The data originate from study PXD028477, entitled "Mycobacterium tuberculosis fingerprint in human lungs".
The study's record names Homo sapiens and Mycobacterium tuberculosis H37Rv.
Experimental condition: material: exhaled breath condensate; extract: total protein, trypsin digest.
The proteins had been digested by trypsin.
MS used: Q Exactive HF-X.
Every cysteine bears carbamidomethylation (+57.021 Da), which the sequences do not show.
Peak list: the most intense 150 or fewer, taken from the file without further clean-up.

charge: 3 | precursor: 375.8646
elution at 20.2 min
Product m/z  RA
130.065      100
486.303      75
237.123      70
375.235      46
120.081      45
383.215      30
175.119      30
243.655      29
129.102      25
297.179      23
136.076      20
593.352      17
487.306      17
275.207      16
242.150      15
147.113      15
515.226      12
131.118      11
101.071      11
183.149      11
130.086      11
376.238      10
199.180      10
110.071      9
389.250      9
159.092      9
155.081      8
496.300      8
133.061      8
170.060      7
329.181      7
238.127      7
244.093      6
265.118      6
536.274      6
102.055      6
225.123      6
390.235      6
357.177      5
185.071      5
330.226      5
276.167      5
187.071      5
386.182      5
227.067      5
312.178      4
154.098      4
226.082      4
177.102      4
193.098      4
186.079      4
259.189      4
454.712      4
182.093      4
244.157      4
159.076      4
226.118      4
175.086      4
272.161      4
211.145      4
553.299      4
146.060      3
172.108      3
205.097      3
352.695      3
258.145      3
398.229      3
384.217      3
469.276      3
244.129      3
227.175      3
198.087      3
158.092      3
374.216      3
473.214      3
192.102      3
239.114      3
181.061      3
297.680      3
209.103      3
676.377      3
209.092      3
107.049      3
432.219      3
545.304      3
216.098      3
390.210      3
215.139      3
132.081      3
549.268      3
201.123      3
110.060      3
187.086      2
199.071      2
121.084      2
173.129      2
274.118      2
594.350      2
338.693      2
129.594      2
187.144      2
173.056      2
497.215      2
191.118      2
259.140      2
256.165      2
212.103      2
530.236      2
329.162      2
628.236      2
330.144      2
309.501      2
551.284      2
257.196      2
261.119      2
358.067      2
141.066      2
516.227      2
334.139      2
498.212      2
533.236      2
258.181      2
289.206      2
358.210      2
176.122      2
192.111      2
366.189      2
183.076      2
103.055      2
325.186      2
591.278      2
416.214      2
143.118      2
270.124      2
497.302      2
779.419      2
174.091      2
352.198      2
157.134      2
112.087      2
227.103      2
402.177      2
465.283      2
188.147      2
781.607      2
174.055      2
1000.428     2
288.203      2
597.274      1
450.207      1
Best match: QAFGEPIAHR
P(correct): 0.99
Next best: -
PTMs: none
Elemental formula: C50H76N16O14
Monoisotopic mass: 1124.5727 Da
Mass error: -0.6 ppm
Share of listed intensity explained: 24%
Bond coverage: 7 of 9
Source protein: Probable acyl-CoA dehydrogenase FadE24 (fadE24, P95187)
Organism: Mycobacterium tuberculosis
Observed mass: 1124.572 Da
Order not fixed by the main ion series: Q1-A2, G4-E5
Peak labels:
ion	m/z
a1	101.07
Imm-E	102.06
Imm-H	110.07
Imm-R-NH3	112.09
Imm-F	120.08
Imm-F iso1	121.08
y1-NH3	158.09
a2	172.11
y1	175.12
y1 iso1	176.12
b2-H2O	182.09
b2-NH3	183.08
y3++	192.11
y5++	297.18
y5++ iso1	297.68
y8+++	309.50
y2	312.18
b3-H2O	329.16
b3-NH3	330.14
int(FGE)	334.14
y6-H2O++	352.70
y3-NH3	366.19
y3	383.22
y3 iso1	384.22
b4-H2O	386.18
y7++	390.21
y4	496.30
y4 iso1	497.30
b5-H2O	515.23
b5-H2O iso1	516.23
b5	533.24
y5	593.35
y5 iso1	594.35
y7	779.42